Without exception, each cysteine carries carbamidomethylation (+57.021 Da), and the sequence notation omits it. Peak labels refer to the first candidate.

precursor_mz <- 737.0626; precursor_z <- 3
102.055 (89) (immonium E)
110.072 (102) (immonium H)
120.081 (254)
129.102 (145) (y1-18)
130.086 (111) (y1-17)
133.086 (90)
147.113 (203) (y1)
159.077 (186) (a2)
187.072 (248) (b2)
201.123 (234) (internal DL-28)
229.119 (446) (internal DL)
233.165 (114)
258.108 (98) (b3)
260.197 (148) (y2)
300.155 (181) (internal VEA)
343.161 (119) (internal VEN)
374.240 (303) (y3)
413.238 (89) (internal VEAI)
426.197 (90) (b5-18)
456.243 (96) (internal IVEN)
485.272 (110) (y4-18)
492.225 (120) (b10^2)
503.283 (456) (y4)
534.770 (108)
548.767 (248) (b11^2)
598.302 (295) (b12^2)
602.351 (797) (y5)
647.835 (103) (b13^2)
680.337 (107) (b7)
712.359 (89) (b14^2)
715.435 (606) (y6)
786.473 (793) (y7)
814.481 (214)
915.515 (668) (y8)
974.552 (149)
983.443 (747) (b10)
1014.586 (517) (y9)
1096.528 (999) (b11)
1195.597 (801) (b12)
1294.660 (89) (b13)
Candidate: DAASVVHSTDLVVEAIVENLK
Conf.: 99%
Formula: C96H161N25O34
Precursor mass error: +1.0 ppm
Cleavages seen: 14 of 20
Residues whose order the peaks leave open: D1-A2, S4-H7, S8-D10

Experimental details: Derived from Homo sapiens. Sample conditions: method: Q Exactive, LC-MS/MS. The fragments were produced by HCD.